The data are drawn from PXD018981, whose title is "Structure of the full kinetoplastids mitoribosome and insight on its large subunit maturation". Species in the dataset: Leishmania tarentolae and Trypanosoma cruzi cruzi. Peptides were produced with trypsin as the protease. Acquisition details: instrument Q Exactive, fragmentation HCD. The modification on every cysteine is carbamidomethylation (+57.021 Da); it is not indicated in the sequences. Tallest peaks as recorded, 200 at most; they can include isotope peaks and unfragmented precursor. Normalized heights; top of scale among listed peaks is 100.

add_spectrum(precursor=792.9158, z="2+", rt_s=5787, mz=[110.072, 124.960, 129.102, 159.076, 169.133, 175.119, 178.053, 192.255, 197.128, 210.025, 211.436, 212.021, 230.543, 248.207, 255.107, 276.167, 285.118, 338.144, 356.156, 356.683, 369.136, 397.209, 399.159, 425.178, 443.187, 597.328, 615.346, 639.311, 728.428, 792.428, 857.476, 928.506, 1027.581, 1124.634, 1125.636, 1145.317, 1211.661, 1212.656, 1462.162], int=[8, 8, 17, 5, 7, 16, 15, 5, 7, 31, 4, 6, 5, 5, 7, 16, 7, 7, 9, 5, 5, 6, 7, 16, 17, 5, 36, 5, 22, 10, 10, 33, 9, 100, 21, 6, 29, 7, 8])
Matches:
1. GGTGTSPVAELPLETR | firm
Bonds covered: 9 of 15
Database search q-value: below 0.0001
Precursor neutral mass: 1583.817 Da
Peak assignments:
y1	175.119
y2	276.167
y5	615.346
y6	728.428
y7	857.476
y8	928.506
y9	1027.581
y10	1124.634
y11	1211.661
y5-H2O	597.328
b4-H2O	255.107
b5-H2O	356.156
b6-H2O	443.187
b8-H2O	639.311
GT internal	159.076
PV-CO internal	169.133
PV internal	197.128
PVAE internal	397.209
y10 isotope	1125.636
y11 isotope	1212.656